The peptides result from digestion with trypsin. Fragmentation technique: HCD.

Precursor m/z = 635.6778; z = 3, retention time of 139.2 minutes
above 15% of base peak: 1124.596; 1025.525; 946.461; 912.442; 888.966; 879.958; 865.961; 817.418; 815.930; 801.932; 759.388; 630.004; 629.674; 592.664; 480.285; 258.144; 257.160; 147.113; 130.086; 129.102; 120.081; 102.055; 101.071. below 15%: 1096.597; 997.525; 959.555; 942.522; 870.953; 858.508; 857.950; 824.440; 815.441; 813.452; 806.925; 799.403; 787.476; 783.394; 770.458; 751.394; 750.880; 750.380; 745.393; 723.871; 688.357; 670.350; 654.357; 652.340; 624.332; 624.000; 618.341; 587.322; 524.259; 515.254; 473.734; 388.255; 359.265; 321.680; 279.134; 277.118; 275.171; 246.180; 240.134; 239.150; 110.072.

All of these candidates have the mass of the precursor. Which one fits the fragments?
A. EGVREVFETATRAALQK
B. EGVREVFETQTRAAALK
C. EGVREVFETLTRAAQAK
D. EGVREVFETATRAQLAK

A

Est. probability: 0.99
Peak assignments: 101.071 (Imm-Q); 102.055 (a_1); 120.081 (Imm-F); 129.102 (y_1-18); 130.086 (y_1-17); 147.113 (y_1); 257.160 (y_2-18); 258.144 (a_3); 275.171 (y_2); 277.118 (internal-FE); 388.255 (y_3); 473.734 (b_8^2+); 480.285 (y_9^2+); 515.254 (b_9-18^2+); 524.259 (b_9^2+); 592.664 (y_16^3+); 618.341 (y_11^2+); 629.674 (prec-18^3+); 630.004 (prec-17^3+); 652.340 (b_6-18); 670.350 (b_6); 688.357 (b_12^2+); 723.871 (b_13^2+); 750.380 (b_14-18^2+); 750.880 (b_14-17^2+); 759.388 (b_14^2+); 770.458 (y_7-17); 787.476 (y_7); 799.403 (b_7-18); 801.932 (y_14-17^2+); 806.925 (b_15-18^2+); 815.930 (b_15^2+); 817.418 (b_7); 858.508 (y_8); 870.953 (b_16-18^2+); 879.958 (b_16^2+); 946.461 (b_8); 959.555 (y_9)